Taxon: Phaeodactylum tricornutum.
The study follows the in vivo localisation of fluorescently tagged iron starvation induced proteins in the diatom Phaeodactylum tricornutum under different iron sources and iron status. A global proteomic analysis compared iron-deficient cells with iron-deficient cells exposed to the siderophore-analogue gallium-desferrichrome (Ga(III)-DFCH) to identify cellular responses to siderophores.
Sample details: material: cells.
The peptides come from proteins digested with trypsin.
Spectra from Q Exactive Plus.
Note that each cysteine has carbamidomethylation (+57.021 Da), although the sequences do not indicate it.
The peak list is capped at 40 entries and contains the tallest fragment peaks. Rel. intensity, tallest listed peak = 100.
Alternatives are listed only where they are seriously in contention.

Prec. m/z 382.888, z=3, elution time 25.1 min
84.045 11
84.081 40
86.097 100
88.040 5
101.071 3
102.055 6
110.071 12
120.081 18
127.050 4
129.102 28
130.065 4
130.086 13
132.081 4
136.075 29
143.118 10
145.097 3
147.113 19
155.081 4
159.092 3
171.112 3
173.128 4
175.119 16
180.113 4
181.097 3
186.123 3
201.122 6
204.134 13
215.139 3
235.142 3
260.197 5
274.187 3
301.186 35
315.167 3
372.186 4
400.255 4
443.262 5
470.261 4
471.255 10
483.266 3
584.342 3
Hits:
- KADGVIYVPGK	99%
PTMs: none; Share of listed intensity explained: 70%; Backbone bonds with an ion: 8 of 10; Protein match: Glutamate dehydrogenase (PHATRDRAFT_13951, B7G3X3); Species: Phaeodactylum tricornutum; Neutral mass: 1145.642 Da
Explained peaks:
  86.097 imm. L/I
  84.081 imm. K-NH3
  301.186 y3+
  136.075 imm. Y
  129.102 y1-H2O+
  147.113 y1+
  204.134 y2+
  130.086 y1-NH3+
  471.255 b5+
  443.262 a5+
  88.040 imm. D
  372.186 b4+
  155.081 int PG
  400.255 y4+
  315.167 b3+
  186.123 y2-H2O+
  584.342 b6+